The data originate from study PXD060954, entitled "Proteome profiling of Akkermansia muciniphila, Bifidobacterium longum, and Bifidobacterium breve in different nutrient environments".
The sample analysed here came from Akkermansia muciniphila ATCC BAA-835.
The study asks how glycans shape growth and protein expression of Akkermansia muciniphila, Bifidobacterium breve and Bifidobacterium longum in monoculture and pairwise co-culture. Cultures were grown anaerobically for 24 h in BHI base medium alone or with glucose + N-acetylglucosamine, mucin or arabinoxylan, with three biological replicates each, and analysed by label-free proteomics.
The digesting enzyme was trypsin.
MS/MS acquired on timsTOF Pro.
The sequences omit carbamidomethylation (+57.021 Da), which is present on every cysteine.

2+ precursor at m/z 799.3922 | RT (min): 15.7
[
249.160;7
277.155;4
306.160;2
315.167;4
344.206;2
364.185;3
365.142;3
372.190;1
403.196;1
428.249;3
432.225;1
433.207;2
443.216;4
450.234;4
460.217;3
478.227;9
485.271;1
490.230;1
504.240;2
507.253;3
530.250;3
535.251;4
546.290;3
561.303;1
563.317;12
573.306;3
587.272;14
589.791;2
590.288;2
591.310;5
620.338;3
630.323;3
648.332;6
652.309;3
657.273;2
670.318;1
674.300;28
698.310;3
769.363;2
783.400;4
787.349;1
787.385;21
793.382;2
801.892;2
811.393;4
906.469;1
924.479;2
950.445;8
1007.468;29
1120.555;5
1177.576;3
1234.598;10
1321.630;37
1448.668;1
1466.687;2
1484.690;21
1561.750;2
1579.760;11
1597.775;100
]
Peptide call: IYSGGLGYLSGSHMR
Confidence: 0.99
Molecular formula: C70H108N20O21S; Theoretical neutral mass: 1596.7719 Da; Precursor mass error: -1.3 ppm; From protein: Alpha-glucan phosphorylase (Amuc_0235, B2UMC9); Organism: Akkermansia muciniphila; Measured neutral mass: 1596.770 Da
Explained peaks:
[
249.160;7 a2+
277.155;4 b2+
306.160;2 y2+
315.167;4 internal-SGGL
344.206;2 ?
364.185;3 b3+
365.142;3 internal-YSGG
372.190;1 ?
403.196;1 b4-H2O+
428.249;3 ?
432.225;1 ?
433.207;2 ?
443.216;4 y3+
450.234;4 a5+
460.217;3 b5-H2O+
478.227;9 b5+
485.271;1 ?
490.230;1 ?
504.240;2 y9++
507.253;3 ?
530.250;3 y4+
535.251;4 ?
546.290;3 ?
561.303;1 ?
563.317;12 a6+
573.306;3 b6-H2O+
587.272;14 y5+
589.791;2 ?
590.288;2 ?
591.310;5 b6+
620.338;3 a7+
630.323;3 b7-H2O+
648.332;6 b7+
652.309;3 y13-H2O++
657.273;2 y6-NH3+
670.318;1 ?
674.300;28 y6+
698.310;3 ?
769.363;2 ?
783.400;4 a8+
787.349;1 ?
787.385;21 y7+
793.382;2 b8-H2O+
801.892;2 ?
811.393;4 b8+
906.469;1 b9-H2O+
924.479;2 b9+
950.445;8 y8+
1007.468;29 y9+
1120.555;5 y10+
1177.576;3 y11+
1234.598;10 y12+
1321.630;37 y13+
1448.668;1 ?
1466.687;2 y14-H2O+
1484.690;21 y14+
1561.750;2 ?
1579.760;11 ?
1597.775;100 prec+
]